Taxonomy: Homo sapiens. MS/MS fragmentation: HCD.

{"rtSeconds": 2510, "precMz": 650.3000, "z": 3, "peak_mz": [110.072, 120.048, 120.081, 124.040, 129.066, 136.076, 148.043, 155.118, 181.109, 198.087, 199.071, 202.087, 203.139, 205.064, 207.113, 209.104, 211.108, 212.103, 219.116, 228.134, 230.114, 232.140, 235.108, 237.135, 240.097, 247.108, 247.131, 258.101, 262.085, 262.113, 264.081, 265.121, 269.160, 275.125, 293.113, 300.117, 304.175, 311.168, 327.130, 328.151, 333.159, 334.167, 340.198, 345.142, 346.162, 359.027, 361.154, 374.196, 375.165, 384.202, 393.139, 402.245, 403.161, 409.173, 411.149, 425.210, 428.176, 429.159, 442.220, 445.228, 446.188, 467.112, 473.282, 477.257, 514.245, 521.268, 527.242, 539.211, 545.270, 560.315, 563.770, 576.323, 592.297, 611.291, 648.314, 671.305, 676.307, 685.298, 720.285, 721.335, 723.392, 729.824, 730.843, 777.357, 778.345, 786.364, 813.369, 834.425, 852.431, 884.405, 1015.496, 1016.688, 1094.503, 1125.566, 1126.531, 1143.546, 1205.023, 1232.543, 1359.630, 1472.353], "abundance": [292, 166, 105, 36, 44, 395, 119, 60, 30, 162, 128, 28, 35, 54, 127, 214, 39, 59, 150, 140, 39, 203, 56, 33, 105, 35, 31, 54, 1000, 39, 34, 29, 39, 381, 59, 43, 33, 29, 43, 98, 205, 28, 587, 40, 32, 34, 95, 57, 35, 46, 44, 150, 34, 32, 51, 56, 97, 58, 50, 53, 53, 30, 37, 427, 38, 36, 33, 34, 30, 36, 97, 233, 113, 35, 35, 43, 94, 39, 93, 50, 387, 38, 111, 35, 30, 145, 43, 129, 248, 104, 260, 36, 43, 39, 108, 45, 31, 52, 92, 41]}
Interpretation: GGM(+15.99)VQTSEQYEFVHHAL 99%
PTMs: oxidation on M3; Formula: C85H125N23O28S; Monoisotopic mass: 1947.8785 Da; Precursor mass error: -0.2 ppm; Backbone bonds with an ion: 12 of 16; From protein: Receptor-type tyrosine-protein phosphatase R (PTPRR, Q15256); Residues: 628-644; Organism: Homo sapiens; Precursor neutral mass: 1947.878 Da; Residues the ladder does not order: G1-M3, S7-E8, A16-L17
Assignments: 203.139 -> y2, 340.198 -> y3, 477.257 -> y4, 576.323 -> y5, 723.392 -> y6, 852.431 -> y7, 1015.496 -> y8, 1143.546 -> y9, 1359.630 -> y11, 730.843 -> y12(2+), 262.085 -> b3, 361.154 -> b4, 834.425 -> y7-H2O, 1126.531 -> y9-NH3, 563.770 -> y9-NH3(2+), 786.364 -> y13-NH3(2+), 198.087 -> b3-CH4SO, 333.159 -> a4, 181.109 -> int(HA-CO), 205.064 -> int(GM(+15.99)), 209.104 -> int(HA), 212.103 -> int(QT-H2O), 228.134 -> int(VQ), 230.114 -> int(QT), 237.135 -> int(VH), 247.131 -> int(HH-CO), 275.125 -> int(HH), 293.113 -> int(YE), 327.130 -> int(SEQ-H2O), 345.142 -> int(SEQ), 346.162 -> int(HHA), 374.196 -> int(VHH), 384.202 -> int(FVH), 445.228 -> int(VHHA), 446.188 -> int(QTSE), 110.072 -> imm H, 120.081 -> imm F, 136.076 -> imm Y